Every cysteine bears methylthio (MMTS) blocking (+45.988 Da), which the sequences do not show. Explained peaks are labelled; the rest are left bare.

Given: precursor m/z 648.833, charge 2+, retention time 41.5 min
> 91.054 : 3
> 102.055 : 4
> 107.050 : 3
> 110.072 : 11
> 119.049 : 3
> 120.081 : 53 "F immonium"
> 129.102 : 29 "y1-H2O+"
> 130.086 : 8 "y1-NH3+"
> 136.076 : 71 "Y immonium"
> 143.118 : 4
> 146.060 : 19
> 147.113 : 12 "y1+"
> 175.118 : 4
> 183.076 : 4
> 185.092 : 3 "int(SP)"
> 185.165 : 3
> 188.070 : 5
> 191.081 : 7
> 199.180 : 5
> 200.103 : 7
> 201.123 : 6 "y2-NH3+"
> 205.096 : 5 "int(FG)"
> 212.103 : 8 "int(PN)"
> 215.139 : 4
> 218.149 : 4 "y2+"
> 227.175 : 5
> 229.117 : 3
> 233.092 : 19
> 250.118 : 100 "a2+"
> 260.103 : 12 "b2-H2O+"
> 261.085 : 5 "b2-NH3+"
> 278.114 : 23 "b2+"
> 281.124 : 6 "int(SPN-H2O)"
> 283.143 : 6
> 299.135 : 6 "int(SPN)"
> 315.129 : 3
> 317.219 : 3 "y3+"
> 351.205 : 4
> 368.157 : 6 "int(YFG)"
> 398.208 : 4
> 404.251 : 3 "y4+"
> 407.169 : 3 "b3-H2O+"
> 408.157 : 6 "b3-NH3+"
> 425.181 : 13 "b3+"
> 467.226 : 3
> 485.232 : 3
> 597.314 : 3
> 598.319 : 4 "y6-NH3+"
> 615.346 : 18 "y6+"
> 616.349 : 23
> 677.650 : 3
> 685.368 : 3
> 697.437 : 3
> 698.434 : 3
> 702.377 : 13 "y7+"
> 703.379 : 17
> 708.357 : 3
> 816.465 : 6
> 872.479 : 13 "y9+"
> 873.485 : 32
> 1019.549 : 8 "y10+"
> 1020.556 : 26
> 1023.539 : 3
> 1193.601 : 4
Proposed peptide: NYFGLSPNSVAK
Probability: 0.99
Could also be: n/a
PTMs: none; Elemental formula: C59H89N15O18; Calculated monoisotopic mass: 1295.6510 Da; Matched intensity: 62%; Bond coverage: 8 of 11; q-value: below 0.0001; Observed mass: 1295.651 Da

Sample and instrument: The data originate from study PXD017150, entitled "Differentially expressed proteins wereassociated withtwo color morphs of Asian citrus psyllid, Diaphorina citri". The sample was taken from Diaphorina citri. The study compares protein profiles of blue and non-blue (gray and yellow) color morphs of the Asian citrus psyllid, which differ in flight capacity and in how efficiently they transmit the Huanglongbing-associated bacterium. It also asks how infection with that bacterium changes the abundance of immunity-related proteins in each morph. enzyme=trypsin. Run on Q Exactive.